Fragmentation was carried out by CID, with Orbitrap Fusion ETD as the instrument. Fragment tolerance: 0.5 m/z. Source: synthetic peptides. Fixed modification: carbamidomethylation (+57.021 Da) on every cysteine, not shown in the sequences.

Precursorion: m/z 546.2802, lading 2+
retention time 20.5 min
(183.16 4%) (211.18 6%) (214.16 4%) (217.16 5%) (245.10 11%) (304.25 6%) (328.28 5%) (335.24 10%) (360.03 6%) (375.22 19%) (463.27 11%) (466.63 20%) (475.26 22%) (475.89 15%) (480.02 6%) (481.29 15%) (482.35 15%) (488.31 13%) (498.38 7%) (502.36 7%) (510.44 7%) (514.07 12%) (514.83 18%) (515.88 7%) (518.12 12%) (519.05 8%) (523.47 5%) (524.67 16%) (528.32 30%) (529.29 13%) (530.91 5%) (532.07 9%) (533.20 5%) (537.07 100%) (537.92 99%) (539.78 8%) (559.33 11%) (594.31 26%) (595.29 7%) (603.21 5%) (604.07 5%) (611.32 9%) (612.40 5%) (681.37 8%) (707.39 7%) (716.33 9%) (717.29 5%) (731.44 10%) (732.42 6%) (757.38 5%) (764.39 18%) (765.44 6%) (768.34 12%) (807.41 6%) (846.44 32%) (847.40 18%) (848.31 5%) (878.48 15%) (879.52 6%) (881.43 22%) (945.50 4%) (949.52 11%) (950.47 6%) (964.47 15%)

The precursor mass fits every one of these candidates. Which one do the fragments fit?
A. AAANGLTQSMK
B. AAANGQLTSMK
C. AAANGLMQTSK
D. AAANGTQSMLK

C, i.e. AAANGLMQTSK.

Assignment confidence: confident
Peak labels:
ion	m/z
precursor-H2O++	537.07
y5	594.31
y9++	475.26
y7	764.39
b6-NH3	481.29
y8	878.48
y9	949.52
y4	463.27
y3	335.24
b7-H2O	611.32
b6	498.38
y5 13C	595.29
y6	707.39
y7 13C	765.44
y8 13C	879.52
y9 13C	950.47
b4	328.28
b8	757.38
y2-NH3	217.16
b3	214.16
b10	945.50